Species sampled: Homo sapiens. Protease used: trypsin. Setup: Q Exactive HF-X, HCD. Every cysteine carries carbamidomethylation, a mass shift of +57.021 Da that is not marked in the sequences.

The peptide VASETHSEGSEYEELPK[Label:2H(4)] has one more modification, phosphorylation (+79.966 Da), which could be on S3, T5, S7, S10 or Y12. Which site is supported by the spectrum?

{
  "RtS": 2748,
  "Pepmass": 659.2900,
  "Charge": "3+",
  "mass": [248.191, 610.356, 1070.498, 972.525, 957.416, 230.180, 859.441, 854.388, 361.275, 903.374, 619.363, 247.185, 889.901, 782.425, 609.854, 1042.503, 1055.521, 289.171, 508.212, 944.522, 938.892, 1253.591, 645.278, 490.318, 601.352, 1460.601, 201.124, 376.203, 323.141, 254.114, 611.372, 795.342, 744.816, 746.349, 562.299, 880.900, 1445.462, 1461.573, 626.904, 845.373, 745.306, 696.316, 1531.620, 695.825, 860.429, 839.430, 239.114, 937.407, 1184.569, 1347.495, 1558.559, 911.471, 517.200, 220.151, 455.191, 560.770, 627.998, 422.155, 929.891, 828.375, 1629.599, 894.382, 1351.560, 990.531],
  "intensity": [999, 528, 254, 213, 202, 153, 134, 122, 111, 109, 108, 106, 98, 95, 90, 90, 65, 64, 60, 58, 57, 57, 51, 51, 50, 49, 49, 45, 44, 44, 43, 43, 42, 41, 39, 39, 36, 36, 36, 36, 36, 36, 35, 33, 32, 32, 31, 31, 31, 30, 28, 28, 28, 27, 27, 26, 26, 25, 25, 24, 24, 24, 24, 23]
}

The observation of y12++ at 744.816 and y11+ at 1351.560 is consistent with S7 and inconsistent with T5. The ion evidence from y9+ at 1055.521 and y10+ at 1184.569 matches a modified S7 and not a modification on S10. Looking at y12++ at 744.816, y13++ at 795.342 and y11+ at 1351.560, the match is with S7, not with S3. Modification site S7, peptide VASETHS[Phospho]EGSEYEELPK[Label:2H(4)].

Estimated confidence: confident, 98%
Explained peaks: 248.191 -> y2+ | 361.275 -> y3+ | 490.318 -> y4+ | 619.363 -> y5+ | 782.425 -> y6+ | 911.471 -> y7+ | 1055.521 -> y9+ | 1184.569 -> y10+ | 1351.560 -> y11+ | 744.816 -> y12++ | 795.342 -> y13++ | 903.374 -> y15++ | 938.892 -> y16++ | 230.180 -> y2-H2O+ | 601.352 -> y5-H2O+ | 1253.591 -> y11-H3PO4+ | 695.825 -> y12-H3PO4++ | 746.349 -> y13-H3PO4++ | 854.388 -> y15-H3PO4++ | 894.382 -> y15-H2O++ | 889.901 -> y16-H3PO4++ | 929.891 -> y16-H2O++ | 239.114 -> TH internal | 422.155 -> EYE internal | 455.191 -> SETH internal